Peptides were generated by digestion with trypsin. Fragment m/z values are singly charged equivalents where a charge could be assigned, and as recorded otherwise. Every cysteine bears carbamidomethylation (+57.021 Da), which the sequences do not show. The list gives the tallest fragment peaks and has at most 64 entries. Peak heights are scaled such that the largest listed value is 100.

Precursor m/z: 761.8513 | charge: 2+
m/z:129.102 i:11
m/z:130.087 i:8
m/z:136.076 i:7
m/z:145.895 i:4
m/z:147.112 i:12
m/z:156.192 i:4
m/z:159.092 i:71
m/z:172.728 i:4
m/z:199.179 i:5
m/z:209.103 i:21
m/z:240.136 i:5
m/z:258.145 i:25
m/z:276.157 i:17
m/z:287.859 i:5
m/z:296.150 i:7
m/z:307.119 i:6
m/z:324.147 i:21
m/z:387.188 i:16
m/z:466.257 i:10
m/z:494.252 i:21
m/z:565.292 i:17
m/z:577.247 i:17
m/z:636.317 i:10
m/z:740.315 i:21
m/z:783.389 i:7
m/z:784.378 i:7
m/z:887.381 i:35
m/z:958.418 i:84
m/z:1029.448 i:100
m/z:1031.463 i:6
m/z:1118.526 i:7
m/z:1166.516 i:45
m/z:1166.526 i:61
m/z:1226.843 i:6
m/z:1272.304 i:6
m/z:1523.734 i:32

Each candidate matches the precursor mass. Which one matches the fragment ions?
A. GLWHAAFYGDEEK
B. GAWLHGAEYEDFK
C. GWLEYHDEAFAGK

A. Compare the matched b and y ions: 13 for A, 3 for B and 2 for C.

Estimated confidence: confident, 99%
Assignments: 129.102 y1-H2O, 130.087 y1-NH3, 136.076 imm. Y, 147.112 y1, 159.092 imm. W, 209.103 internal-HA, 258.145 y2-H2O, 276.157 y2, 296.150 internal-WH-CO, 324.147 internal-WH, 387.188 y3-H2O, 466.257 a4, 494.252 b4, 565.292 b5, 577.247 y5, 636.317 b6, 740.315 y6, 783.389 b7, 887.381 y7, 958.418 y8, 1029.448 y9, 1118.526 b10, 1166.516 y10